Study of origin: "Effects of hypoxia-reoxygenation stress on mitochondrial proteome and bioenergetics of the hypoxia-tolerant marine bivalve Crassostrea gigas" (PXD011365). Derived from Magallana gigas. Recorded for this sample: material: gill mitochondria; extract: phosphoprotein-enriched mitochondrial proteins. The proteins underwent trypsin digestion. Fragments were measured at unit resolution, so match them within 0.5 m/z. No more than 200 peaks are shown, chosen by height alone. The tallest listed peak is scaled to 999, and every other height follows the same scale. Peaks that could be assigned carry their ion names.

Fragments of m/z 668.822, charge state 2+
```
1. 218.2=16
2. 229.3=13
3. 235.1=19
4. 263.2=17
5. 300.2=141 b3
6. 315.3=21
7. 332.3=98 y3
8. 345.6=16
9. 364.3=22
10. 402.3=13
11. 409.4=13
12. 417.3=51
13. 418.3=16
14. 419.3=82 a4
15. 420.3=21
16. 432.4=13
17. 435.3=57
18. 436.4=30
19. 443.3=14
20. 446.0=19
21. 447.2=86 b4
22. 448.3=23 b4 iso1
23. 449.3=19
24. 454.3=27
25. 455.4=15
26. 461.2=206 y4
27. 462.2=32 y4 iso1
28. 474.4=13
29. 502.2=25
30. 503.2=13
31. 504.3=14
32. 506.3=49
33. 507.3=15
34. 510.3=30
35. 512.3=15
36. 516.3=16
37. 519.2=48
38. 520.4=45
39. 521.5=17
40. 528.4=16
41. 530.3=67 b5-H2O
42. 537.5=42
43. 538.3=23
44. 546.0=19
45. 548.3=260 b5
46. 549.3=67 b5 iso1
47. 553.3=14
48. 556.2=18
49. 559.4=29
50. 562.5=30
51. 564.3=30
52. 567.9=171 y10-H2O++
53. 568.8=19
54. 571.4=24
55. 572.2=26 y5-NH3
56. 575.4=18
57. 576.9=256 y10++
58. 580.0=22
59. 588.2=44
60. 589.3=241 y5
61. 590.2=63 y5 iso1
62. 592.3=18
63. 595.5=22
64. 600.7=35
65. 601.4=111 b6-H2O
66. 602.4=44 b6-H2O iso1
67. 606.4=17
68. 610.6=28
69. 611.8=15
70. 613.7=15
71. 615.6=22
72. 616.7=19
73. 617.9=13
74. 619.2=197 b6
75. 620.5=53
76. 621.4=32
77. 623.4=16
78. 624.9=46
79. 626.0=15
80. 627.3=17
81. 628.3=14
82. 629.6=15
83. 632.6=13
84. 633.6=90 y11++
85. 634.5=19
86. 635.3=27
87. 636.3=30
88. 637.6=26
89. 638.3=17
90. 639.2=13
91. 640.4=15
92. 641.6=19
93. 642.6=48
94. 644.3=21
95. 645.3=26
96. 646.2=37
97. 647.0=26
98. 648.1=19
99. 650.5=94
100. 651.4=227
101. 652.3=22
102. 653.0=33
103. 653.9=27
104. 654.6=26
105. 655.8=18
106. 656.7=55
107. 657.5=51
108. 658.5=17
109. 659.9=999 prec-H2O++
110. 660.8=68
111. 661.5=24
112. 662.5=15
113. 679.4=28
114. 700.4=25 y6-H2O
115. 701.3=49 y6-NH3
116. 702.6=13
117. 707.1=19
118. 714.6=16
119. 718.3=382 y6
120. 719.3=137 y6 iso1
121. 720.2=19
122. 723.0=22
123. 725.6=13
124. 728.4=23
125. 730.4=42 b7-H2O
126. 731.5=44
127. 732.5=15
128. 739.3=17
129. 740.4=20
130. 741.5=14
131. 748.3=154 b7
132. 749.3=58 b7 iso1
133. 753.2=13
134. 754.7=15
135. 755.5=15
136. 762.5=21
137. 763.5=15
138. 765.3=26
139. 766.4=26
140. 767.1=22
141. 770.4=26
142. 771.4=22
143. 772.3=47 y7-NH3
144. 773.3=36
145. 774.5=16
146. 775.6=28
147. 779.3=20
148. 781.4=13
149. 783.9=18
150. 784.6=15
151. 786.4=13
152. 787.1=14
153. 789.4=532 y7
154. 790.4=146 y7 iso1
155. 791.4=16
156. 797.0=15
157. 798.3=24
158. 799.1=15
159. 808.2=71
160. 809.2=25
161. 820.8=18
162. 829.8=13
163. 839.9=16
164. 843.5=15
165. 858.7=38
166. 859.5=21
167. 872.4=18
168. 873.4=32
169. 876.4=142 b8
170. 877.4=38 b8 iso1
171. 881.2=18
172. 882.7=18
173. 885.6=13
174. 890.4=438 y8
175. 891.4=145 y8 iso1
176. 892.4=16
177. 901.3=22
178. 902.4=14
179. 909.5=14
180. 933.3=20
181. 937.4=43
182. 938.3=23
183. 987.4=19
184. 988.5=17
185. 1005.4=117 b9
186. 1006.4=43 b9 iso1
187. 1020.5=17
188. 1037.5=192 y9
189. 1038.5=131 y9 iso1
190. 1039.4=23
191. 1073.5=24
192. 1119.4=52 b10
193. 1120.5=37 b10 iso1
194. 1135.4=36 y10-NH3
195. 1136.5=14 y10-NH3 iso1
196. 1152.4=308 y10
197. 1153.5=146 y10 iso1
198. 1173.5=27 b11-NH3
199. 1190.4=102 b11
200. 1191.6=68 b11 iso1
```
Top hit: AIDFTAEQENAK (confident, 99%)
Matched intensity: 64%; From protein: Uncharacterized protein (CGI_10010434, K1QE43); Neutral mass: 1335.629 Da